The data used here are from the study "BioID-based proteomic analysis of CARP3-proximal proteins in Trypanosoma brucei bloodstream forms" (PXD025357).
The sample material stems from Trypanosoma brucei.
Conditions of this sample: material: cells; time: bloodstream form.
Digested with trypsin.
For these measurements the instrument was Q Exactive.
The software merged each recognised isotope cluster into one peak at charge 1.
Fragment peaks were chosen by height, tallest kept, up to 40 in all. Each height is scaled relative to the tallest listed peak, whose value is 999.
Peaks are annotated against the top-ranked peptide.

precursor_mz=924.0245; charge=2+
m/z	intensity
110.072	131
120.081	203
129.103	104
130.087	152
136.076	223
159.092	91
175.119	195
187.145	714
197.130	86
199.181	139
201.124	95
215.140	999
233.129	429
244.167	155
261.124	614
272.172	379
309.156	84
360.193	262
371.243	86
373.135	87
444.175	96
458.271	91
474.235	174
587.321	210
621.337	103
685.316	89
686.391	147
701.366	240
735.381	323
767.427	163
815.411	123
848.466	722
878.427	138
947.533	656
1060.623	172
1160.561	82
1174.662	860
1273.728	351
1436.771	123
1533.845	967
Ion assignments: imm(Y) 136.076; y1 175.119; a2 187.145; b2-H2O 197.130; b2 215.140; PY-CO internal 233.129; PY internal 261.124; y2 272.172; VPY internal 360.193; y3 371.243; y4 458.271; PYVN internal 474.235; PYVNL internal 587.321; y5 621.337; PYVNLV internal 686.391; y6 735.381; y13 2+ 767.427; y7 848.466; y8 947.533; y9 1060.623; y10 1174.662; y11 1273.728; y13 1533.845
Proposed peptide: TIVPYVNLVINYSVPR
Reliability: 0.99
Molecular formula: C87H139N21O23
Share of listed intensity explained: 81%
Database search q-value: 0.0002
From protein: C3H1-type domain-containing protein (Tb11.46.0009, Q386W1)
Protein positions: 415-430
Measured neutral mass: 1846.034 Da
Residues whose order the peaks leave open: T1-I2, P4-Y5